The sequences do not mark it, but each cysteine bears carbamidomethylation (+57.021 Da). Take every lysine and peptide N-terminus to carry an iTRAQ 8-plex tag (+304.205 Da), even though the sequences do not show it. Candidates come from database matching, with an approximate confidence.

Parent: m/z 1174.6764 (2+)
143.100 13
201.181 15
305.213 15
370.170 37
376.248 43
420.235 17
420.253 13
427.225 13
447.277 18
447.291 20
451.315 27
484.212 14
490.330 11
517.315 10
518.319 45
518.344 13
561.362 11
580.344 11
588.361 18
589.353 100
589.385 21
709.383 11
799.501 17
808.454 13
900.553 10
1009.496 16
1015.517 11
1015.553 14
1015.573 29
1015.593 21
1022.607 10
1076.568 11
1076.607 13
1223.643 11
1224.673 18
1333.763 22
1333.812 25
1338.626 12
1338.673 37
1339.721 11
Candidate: AAAAPLTDPITLTVEEK [high, 99%]
Molecular formula: C91[13C]14H178N24[15N]2O33 | Mass error: -3.3 ppm | Backbone bonds with an ion: 12 of 16 | Order not shown by the fragments: P5-L6, P9-T11, L12-T13
Fragment assignments:
  589.35 b4
  518.32 b3
  376.25 b1
  1015.57 b8
  451.32 y1
  1333.81 y9
  447.29 b2
  799.50 b6
  305.21 tag ion
  808.45 y4
  561.36 a4
  709.38 y3
  580.34 y2
  490.33 a3
  900.55 b7
  1022.61 y6

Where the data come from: Sample: Arachis hypogaea. The sample: run type: fraction series; material: shell; extract: high-pH reversed-phase peptide fraction; itraq channels: mixed treatment conditions. Digested with trypsin. Tandem mass spectra were obtained on TripleTOF 5600.